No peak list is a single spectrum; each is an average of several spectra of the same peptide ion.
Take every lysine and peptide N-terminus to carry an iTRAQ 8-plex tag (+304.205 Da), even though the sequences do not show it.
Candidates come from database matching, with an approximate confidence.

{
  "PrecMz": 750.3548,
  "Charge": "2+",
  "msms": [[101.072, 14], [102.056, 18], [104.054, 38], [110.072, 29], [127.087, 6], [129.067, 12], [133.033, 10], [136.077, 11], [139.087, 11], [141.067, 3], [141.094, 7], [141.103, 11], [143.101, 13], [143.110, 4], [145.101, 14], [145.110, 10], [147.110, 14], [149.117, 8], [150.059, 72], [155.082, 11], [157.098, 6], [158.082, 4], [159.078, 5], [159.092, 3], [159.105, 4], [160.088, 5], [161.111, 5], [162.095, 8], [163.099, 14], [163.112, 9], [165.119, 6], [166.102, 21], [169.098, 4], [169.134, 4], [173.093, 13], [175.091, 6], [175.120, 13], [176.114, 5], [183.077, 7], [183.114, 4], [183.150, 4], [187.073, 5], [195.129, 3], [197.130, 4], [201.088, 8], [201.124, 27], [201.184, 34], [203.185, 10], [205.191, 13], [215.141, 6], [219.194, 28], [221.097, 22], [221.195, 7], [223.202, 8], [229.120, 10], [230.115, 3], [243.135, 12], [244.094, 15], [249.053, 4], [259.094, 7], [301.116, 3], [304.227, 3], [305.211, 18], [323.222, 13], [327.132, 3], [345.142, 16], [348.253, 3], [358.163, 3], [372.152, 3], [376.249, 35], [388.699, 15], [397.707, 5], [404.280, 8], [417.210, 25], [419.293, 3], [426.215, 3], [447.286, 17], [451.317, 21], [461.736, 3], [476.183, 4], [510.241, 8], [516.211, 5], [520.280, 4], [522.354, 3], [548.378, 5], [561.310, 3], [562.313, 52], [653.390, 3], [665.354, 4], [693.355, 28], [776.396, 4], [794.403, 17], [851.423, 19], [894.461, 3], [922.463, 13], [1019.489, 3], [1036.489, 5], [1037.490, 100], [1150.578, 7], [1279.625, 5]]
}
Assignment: AADMTGADIEAM
ID confidence: 0.99
Close rivals: -
Molecular formula: C54[13C]7H102N15[15N]O23S2
Bond coverage: 11 of 11
Species: Escherichia coli
Residues the ladder does not order: none
Ions assigned: imm(E) = 102.056, imm(M) = 104.054, y1 = 150.059, y2 = 221.097, internal TGA = 230.115, internal GAD = 244.094, tag ion = 305.211, internal TGAD = 345.142, a1 = 348.253, internal DIE = 358.163, b1 = 376.249, a2 = 419.293, b2 = 447.286, b3 = 562.313, a4 = 665.354, b4 = 693.355, b5-H2O = 776.396, b5 = 794.403, b6 = 851.423, a7 = 894.461, b7 = 922.463, b8-H2O = 1019.489, b8 = 1037.490, b9 = 1150.578, b10 = 1279.625

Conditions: Derived from Escherichia coli. Fragment ions were generated by HCD.